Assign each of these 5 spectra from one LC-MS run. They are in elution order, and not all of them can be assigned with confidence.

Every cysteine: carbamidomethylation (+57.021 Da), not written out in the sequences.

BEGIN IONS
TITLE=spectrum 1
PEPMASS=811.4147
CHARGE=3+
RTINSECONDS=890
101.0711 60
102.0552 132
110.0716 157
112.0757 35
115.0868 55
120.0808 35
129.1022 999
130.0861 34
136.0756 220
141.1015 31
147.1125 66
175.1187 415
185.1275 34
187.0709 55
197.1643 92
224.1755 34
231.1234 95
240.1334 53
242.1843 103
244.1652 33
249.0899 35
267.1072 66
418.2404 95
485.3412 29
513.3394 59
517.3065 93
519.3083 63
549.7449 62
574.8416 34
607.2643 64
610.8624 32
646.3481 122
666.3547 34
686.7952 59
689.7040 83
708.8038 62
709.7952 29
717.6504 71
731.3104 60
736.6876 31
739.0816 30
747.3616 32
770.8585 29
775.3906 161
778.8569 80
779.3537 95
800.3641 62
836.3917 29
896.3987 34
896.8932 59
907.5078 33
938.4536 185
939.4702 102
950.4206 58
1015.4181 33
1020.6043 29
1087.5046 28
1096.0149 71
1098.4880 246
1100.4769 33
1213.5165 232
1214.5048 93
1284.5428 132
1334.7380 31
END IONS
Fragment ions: y1 = 175.1187; y3 = 418.2404; y4 = 517.3065; y5 = 646.3481; y6 = 775.3906; y7 = 938.4536; y8 = 1098.4880; y8(2+) = 549.7449; y9 = 1213.5165; y9(2+) = 607.2643; y10 = 1284.5428; y14(2+) = 896.3987; y18(2+) = 1096.0149; b2 = 242.1843; b5 = 513.3394; b9 = 1020.6043; b10(2+) = 574.8416; b12 = 1334.7380; y18-NH3(2+) = 1087.5046; b2-H2O = 224.1755; a5 = 485.3412; AN(+0.98) internal = 187.0709; HE internal = 267.1072; imm. Q = 101.0711; imm. E = 102.0552; imm. H = 110.0716; imm. Y = 136.0756; y14(2+) M+1 = 896.8932
Assignment: KLTGIKHELQAN(+0.98)CYEEVKDR
Confidence: 0.99
Other contenders: nothing close
Species: Homo sapiens; Measured neutral mass: 2431.222 Da

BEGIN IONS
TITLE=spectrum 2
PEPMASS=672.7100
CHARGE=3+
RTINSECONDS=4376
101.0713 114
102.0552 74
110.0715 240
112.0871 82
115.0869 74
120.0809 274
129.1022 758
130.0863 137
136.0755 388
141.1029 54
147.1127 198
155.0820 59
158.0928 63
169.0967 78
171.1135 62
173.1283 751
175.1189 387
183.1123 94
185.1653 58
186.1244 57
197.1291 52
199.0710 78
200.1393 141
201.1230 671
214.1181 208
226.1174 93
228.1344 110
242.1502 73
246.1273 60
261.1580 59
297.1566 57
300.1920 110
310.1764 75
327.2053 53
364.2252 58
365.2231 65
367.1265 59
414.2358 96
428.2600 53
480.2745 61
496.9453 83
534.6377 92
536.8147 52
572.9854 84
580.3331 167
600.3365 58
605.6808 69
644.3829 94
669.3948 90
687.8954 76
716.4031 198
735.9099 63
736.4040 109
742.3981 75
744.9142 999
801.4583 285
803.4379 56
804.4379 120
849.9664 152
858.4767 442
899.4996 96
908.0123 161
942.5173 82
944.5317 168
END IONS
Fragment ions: y1 = 175.1189; y10(2+) = 480.2745; y11(2+) = 536.8147; y12(2+) = 580.3331; y13(2+) = 644.3829; y14(2+) = 687.8954; y15(2+) = 716.4031; y16(2+) = 744.9142; y17(2+) = 801.4583; y18(2+) = 858.4767; y19(2+) = 908.0123; y19(3+) = 605.6808; b2 = 201.1230; b3 = 300.1920; b4 = 414.2358; y1-NH3 = 158.0928; y8-NH3 = 742.3981; y10-NH3 = 942.5173; y16-H2O(2+) = 735.9099; y16-NH3(2+) = 736.4040; y18-NH3(2+) = 849.9664; y19-NH3(2+) = 899.4996; b2-H2O = 183.1123; a2 = 173.1283; LG internal = 171.1135; VN-CO internal = 186.1244; NL-CO internal = 200.1393; VN internal = 214.1181; NL internal = 228.1344; LVN internal = 327.2053; imm. R-NH3 = 112.0871
Assignment: SLVNLGGSKSISISVARGGGR selected as M+1
Confidence: 0.90
Other contenders: nothing close
Species: Homo sapiens; Measured neutral mass: 2015.108 Da (M+1 peak)

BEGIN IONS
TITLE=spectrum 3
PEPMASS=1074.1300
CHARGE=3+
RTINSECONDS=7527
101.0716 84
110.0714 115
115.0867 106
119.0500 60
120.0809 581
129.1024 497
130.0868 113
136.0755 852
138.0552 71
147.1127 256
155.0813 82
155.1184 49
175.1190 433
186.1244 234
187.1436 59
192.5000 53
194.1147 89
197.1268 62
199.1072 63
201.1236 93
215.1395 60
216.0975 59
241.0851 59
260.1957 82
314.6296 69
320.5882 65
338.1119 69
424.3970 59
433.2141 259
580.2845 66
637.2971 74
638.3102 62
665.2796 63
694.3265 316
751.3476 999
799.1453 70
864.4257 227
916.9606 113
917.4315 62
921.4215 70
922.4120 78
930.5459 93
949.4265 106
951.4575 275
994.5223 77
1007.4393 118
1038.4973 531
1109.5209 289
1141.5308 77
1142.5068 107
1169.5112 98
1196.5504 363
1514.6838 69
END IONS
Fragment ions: y1 = 175.1190; y5 = 433.2141; y6 = 580.2845; y7 = 637.2971; y8 = 694.3265; y9 = 751.3476; y10 = 864.4257; y11 = 951.4575; y12 = 1038.4973; y13 = 1109.5209; y14 = 1196.5504; y18 = 1514.6838; a1 = 115.0867; SL internal = 201.1236; imm. F = 120.0809; imm. Y = 136.0755
Assignment: (+43.01)-VCGRGGGGSFGYSYGGGSGGGFSASSLGGGFGGGSR
Confidence: 0.90
Other contenders: nothing close
Species: Homo sapiens; Measured neutral mass: 3219.368 Da

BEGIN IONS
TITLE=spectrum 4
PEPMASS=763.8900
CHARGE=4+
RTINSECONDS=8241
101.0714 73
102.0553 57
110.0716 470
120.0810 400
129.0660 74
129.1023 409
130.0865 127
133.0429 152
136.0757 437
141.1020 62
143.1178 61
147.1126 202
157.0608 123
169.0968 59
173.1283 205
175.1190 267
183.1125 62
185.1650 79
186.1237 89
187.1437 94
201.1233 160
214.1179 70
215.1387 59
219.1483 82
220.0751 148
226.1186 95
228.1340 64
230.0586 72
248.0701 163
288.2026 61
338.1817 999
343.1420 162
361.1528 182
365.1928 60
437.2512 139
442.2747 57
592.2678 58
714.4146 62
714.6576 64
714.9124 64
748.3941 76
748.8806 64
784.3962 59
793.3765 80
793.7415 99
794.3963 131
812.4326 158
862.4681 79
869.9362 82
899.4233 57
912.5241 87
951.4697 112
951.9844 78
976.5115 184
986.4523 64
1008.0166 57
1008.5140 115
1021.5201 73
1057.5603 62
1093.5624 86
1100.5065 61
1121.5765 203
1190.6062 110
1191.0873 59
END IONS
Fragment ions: y1 = 175.1190; y2 = 338.1817; y12(2+) = 748.3941; y13(2+) = 812.4326; y14(2+) = 869.9362; y15(2+) = 951.4697; y16(2+) = 1008.0166; y17(2+) = 1057.5603; y19(2+) = 1121.5765; y20(3+) = 793.7415; b2 = 248.0701; b3 = 361.1528; b2-H2O = 230.0586; b3-H2O = 343.1420; b7-NH3 = 793.3765; a1 = 133.0429; a2 = 220.0751; GA-CO internal = 101.0714; GA internal = 129.0660; SL-CO internal = 173.1283; SL-H2O internal = 183.1125; VN-CO internal = 186.1237; IT-CO internal = 187.1437; SL internal = 201.1233; VN internal = 214.1179; IT internal = 215.1387; GAV internal = 228.1340; VHGA internal = 365.1928; imm. E = 102.0553; imm. H = 110.0716; imm. F = 120.0810; imm. Y = 136.0757; y16(2+) M+1 = 1008.5140
Assignment: CSLVNVHGAVLYDKFIRPEGEITDYR selected as M+1
Confidence: 0.85
Other contenders: something unlisted (0.15)
Species: Homo sapiens; Measured neutral mass: 3051.531 Da (M+1 peak)

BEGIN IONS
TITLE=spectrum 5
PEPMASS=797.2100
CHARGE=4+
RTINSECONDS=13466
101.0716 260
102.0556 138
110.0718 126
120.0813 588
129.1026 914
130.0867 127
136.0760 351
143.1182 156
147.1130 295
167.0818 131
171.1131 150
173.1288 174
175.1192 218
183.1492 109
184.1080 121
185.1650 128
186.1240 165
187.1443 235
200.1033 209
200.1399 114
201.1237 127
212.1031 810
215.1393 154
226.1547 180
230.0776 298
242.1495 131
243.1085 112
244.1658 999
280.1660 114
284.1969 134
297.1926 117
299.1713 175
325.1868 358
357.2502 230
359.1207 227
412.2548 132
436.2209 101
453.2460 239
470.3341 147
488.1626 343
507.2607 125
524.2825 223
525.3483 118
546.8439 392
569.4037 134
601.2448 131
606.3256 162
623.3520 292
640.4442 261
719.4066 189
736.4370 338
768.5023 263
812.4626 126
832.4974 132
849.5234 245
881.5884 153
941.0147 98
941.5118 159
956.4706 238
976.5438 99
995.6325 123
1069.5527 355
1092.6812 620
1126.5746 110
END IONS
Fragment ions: y1 = 147.1130; y2 = 244.1658; y3 = 357.2502; y4 = 470.3341; y5 = 569.4037; y6 = 640.4442; y7 = 768.5023; y8 = 881.5884; y9 = 995.6325; y10 = 1092.6812; y10(2+) = 546.8439; b2 = 230.0776; b3 = 359.1207; b4 = 488.1626; b5 = 601.2448; b8 = 956.4706; b9 = 1069.5527; b10 = 1126.5746; b18(2+) = 941.0147; y1-H2O = 129.1026; y1-NH3 = 130.0867; y2-H2O = 226.1547; QGG internal = 243.1085; LLG internal = 284.1969; QAV internal = 299.1713; LPN internal = 325.1868; IQAV internal = 412.2548; PNIQ internal = 453.2460; PNIQA internal = 524.2825; PNIQAV internal = 623.3520; imm. Q = 101.0716; imm. E = 102.0556; b18(2+) M+1 = 941.5118
Assignment: NDEELNKLLGKVTIAQGGVLPNIQAVLLPK selected as M+1
Confidence: 0.45
Other contenders: NDEELNKLLGKVTIAQ(+0.98)GGVLPNIQAVLLPK (0.40)
Measured neutral mass: 3184.811 Da (M+1 peak)

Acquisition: The sample derives from Homo sapiens. Recorded for this sample: material: peripheral blood mononuclear cells; treatment: inflammatory stimulation; extract: nuclear proteins; method: Q Exactive LC-MS/MS. The digest was prepared with trypsin. Ions fragmented via HCD.